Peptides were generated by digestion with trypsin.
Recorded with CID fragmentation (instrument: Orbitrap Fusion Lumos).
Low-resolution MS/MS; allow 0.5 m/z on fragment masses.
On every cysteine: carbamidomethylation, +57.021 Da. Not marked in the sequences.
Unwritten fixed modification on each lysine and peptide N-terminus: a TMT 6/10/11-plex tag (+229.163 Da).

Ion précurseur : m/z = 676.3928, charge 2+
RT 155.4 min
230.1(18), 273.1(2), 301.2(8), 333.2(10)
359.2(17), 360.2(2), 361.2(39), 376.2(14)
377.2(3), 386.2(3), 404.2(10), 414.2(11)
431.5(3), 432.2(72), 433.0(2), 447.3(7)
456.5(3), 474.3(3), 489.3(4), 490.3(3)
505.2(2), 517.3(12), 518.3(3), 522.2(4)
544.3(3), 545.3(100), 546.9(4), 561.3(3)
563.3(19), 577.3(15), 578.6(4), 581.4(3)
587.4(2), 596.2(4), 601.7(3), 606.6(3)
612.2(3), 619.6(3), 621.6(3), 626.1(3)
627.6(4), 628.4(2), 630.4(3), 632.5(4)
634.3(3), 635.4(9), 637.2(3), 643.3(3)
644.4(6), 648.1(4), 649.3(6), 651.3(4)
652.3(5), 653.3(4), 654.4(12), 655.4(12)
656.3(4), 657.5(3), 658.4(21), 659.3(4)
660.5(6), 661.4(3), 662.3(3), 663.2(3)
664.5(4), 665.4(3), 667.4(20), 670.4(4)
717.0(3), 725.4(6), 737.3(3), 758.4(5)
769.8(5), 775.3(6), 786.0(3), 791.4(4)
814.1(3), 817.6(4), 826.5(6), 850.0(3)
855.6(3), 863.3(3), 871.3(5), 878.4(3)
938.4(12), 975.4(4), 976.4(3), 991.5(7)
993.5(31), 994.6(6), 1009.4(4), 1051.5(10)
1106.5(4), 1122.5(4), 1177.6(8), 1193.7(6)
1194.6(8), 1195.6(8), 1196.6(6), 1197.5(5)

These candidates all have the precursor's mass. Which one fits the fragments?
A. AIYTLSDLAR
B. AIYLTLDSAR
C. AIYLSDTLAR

The answer is AIYTLSDLAR, option A. Ion types: b and y; matched: 14 for A, 12 for B and 11 for C.

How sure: 99%
Assigned peaks: b7 at 993.5, p-H2O^2 at 667.4, y3 at 359.2, b3 at 577.3, y9-H2O^2 at 517.3, y8 at 938.4, b2 at 414.2, y9 at 1051.5, b1 at 301.2, b9 at 1177.6, b7 M+1 at 994.6, y7 at 775.3, b8 at 1106.5, b5 at 791.4, b7-H2O at 975.4, b6 at 878.4, a2 at 386.2, y4 at 474.3, b7-H2O M+1 at 976.4, y5 at 561.3, a1 at 273.1, y3 M+1 at 360.2